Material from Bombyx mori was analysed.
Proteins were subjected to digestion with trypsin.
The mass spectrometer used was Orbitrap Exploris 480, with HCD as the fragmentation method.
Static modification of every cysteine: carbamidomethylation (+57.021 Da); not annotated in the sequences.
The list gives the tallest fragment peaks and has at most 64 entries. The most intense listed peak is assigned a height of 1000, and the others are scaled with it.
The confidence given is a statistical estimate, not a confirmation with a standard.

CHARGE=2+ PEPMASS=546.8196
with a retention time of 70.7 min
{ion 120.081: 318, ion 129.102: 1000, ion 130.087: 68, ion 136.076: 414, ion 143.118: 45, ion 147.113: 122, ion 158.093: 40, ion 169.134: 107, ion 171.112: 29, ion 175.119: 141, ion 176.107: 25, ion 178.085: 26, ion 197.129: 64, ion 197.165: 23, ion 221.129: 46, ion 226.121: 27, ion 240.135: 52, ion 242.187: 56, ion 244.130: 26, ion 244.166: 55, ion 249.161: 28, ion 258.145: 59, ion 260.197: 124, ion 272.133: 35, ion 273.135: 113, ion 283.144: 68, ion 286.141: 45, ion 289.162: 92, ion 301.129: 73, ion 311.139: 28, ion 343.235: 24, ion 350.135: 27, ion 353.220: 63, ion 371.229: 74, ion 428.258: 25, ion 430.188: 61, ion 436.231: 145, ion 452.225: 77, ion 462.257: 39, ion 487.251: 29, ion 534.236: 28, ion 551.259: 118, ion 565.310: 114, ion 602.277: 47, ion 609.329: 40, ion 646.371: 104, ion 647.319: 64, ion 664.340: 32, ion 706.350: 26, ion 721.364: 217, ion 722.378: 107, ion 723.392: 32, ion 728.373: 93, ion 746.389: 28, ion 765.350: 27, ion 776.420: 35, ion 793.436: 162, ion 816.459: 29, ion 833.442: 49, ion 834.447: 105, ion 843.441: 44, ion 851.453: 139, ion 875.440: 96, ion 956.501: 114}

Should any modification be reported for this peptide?
The answer is no.

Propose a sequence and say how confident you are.
LKELFSDLK
Estimated probability: 99%

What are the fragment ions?
imm F 120.08, y1-H2O 129.10, y1-NH3 130.09, y1 147.11, b2 242.19, y2 260.20, a3 343.24, b3-H2O 353.22, b3 371.23, y4 462.26, y5 609.33, b7 833.44, y7 851.45

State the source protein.
Bm44 (Bm44, Q75RW2), residues 40 to 48.

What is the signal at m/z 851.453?
It is y7 at m/z 851.453: the last 7 residues (ELFSDLK), charge 1+.